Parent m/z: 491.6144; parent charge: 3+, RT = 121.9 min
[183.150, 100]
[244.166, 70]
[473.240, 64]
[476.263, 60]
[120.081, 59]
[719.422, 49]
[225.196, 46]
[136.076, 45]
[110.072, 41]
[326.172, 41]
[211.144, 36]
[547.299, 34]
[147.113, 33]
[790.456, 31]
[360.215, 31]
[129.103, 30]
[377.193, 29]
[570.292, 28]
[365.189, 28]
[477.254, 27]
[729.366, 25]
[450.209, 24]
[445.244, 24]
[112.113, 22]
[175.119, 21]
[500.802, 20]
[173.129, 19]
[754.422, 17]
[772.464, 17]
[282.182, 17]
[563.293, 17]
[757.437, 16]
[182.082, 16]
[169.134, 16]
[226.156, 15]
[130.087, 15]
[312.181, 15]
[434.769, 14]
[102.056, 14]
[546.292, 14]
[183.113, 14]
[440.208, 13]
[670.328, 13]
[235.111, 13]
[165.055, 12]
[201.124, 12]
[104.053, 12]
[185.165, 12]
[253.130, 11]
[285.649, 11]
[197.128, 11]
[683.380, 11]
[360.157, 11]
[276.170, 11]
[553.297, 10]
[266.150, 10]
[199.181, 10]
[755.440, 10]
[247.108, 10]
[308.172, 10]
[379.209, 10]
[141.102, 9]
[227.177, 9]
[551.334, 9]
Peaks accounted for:
ion	m/z
y1	147.113
y2	244.166
y5	551.334
y5++	276.170
y7	719.422
y7++	360.215
y8	790.456
y10++	500.802
b2	211.144
b3	326.172
b4	473.240
b5	570.292
b6	683.380
b7	754.422
y1-H2O	129.103
y1-NH3	130.087
y2-H2O	226.156
a2	183.150
a4	445.244
int VP-CO	169.134
int VP	197.128
int PIA	282.182
int HAV	308.172
int DFP	360.157
int APAH	377.193
int AHAV	379.209
int PAHAV	476.263
imm H	110.072
imm F	120.081
Proposed peptide: PIDFPIAPAHAVPK
P(correct): 99%
Modifications: none
Calculated monoisotopic mass: 1471.8187 Da
Error: +1.8 ppm
Cleavages seen: 9 of 13
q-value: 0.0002
Protein's organism: Gallus gallus
Precursor neutral mass: 1471.821 Da
Order not fixed by the main ion series: P1-I2, P8-A9, H10-V12

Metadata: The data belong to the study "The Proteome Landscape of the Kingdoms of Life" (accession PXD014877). Recorded for this sample: organism: Gallus gallus; fraction: high-pH fraction 7. The protease used was trypsin. Spectra were recorded on Q Exactive using HCD fragmentation.